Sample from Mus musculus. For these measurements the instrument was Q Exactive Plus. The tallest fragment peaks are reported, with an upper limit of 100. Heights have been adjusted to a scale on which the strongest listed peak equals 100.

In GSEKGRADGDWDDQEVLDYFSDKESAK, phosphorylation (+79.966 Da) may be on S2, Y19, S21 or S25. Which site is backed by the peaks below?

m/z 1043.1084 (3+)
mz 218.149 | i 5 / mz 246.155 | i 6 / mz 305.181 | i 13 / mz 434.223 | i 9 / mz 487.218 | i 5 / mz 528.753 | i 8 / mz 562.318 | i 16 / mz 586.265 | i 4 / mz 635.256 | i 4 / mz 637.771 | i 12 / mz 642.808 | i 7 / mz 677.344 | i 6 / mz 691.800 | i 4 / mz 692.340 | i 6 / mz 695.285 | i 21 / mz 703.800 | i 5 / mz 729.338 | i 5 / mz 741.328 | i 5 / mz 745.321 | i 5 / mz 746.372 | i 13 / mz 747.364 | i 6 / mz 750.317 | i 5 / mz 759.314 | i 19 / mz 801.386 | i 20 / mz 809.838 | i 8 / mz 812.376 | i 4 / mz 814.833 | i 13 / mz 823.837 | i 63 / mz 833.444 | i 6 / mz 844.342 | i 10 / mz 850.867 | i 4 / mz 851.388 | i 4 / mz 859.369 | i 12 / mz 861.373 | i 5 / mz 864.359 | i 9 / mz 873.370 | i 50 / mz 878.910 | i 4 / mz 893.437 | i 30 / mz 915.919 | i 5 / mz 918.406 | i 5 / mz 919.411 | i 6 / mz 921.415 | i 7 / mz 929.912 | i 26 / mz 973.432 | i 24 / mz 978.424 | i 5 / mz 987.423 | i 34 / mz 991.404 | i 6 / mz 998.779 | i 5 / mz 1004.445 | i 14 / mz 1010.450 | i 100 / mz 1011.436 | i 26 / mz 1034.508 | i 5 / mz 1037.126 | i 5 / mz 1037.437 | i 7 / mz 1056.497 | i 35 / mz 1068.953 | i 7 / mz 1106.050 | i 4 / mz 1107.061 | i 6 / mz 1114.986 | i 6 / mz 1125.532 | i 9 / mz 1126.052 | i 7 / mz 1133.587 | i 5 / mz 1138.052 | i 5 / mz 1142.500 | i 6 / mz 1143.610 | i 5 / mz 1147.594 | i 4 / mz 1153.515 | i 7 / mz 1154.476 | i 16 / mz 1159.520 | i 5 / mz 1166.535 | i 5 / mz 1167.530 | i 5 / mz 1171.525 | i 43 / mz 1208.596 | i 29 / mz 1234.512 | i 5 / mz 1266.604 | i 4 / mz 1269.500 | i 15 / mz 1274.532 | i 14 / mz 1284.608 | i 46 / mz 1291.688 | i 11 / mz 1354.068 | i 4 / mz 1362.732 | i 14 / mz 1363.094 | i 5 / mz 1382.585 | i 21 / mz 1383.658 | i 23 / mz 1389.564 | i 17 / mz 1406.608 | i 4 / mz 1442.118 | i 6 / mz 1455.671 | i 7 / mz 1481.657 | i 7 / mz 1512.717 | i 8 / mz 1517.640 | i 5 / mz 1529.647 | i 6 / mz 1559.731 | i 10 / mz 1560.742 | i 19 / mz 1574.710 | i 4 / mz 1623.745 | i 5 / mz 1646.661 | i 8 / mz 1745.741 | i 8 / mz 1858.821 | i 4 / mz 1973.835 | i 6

There is a fit between y7 at 844.342 and y8 at 991.404 and S21, and none between y7 at 844.342 and y8 at 991.404 and Y19. There is a fit between y3 at 305.181, y4 at 434.223 and y5 at 562.318 and S21, and none between y3 at 305.181, y4 at 434.223 and y5 at 562.318 and S25. The evidence from b15++ at 823.837, b16++ at 873.370 and b18++ at 987.423 fits S21 and not S2. site: S21 | peptide: GSEKGRADGDWDDQEVLDYFS[+79.9663]DKESAK.

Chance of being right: 99%
Peaks accounted for: y2 at 218.15; y3 at 305.18; y4 at 434.22; b10++ at 487.22; y9-H3PO4++ at 528.75; y5 at 562.32; y10-H3PO4++ at 586.27; y10++ at 635.26; b12++ at 637.77; y11-H3PO4++ at 642.81; y6 at 677.34; y11++ at 691.80; y12-H3PO4++ at 692.34; b13++ at 695.29; y12++ at 741.33; y7-H3PO4 at 746.37; y7-H3PO4 iso1 at 747.36; b14-H2O++ at 750.32; b14++ at 759.31; b8 at 801.39; b15-H2O++ at 814.83; b15++ at 823.84; y7 at 844.34; y14-NH3++ at 861.37; b16-H2O++ at 864.36; b16++ at 873.37; y8-H3PO4 at 893.44; b17++ at 929.91; b10 at 973.43; b18-H2O++ at 978.42; b18++ at 987.42; y8 at 991.40; precursor-H3PO4+++ at 1010.45; precursor-NH3+++ at 1037.44; y9-H3PO4 at 1056.50; b19++ at 1068.95; y19-H3PO4++ at 1114.99; b20++ at 1142.50; y9 at 1154.48; b11 at 1159.52; y10-H3PO4 at 1171.53; b22-H3PO4++ at 1234.51; y10 at 1269.50; b12 at 1274.53; y11-H3PO4 at 1284.61; b24-H3PO4++ at 1363.09; y11 at 1382.59; b13 at 1389.56; b25-H3PO4++ at 1406.61; b26-H3PO4++ at 1442.12; y12 at 1481.66; y13-H3PO4 at 1512.72; b14 at 1517.64; b15 at 1646.66; b16 at 1745.74; b17 at 1858.82; b18 at 1973.84